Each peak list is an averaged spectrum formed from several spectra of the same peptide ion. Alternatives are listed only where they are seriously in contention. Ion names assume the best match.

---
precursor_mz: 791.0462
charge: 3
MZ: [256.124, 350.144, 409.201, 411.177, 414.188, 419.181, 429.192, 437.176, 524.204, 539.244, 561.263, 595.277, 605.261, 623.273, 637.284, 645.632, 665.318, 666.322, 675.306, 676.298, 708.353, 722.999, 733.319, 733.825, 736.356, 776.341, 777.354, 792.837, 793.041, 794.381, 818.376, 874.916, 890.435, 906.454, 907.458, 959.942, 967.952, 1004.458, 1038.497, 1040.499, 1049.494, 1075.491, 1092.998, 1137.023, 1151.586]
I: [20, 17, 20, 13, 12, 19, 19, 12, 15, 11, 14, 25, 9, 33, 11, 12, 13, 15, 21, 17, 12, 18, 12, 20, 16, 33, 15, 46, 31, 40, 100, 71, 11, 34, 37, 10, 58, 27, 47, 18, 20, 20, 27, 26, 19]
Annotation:
818.376	y14^2
874.916	y15^2
967.952	y16^2
907.458	b8 M+1
906.454	b8
623.273	b5
776.341	y6
1092.998	y18^2
1004.458	y8
595.277	a5
675.306	y5
1075.491	y9
256.124	b3-H2O
733.825	y12^2 M+1
1049.494	y17^2
419.181	b4-H2O
1040.499	y17-H2O^2
676.298	y11^2
350.144	YW internal
736.356	b6
777.354	y6 M+1
524.204	SSYW internal
414.188	GLNE internal
733.319	y12^2
437.176	SYW internal
708.353	a6
605.261	b5-H2O
Suggested sequence: VSSYWLGLNEFADLTHDEFK
P(correct): 99%
Molecular formula: C110H155N25O34
Calculated mass: 2370.1168 Da
Explained intensity: 66%

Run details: Organism(s): Zea mays. The experiment used CID for fragmentation.